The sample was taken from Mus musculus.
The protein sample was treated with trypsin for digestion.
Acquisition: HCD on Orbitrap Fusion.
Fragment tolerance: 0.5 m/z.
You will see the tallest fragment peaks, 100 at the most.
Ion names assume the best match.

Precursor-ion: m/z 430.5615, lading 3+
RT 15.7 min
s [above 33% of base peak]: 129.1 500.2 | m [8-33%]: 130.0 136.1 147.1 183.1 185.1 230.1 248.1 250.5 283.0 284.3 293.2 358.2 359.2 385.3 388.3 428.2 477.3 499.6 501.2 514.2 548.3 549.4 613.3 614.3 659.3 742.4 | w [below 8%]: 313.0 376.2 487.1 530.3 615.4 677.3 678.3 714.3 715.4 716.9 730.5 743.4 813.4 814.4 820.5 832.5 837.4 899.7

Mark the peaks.
129.1  y(1)-18
136.1  b(2)^2
147.1  y(1)
230.1  y(2)-18
248.1  y(2)
250.5  b(4)^2
358.2  y(3)-18
376.2  y(3)
385.3  b(3)
477.3  y(4)
500.2  b(4)
501.2  b(4)+i
530.3  y(5)-18
548.3  y(5)
549.4  y(5)+i
613.3  b(5)
659.3  y(6)-18
677.3  y(6)
742.4  b(6)
743.4  b(6)+i
813.4  b(7)

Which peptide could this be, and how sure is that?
{"IRDDLEATQTK": "confident, 99%"}

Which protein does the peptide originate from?
A-kinase anchor protein 9 (Akap9, Q70FJ1), residues 853 to 863.

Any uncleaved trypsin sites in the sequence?
1: after R2.

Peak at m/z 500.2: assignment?
The ion observed at m/z 500.2 is b(4). It represents the first 4 residues (IRDD), charge 1+.

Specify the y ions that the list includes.
y1, y2, y3, y4, y5 and y6.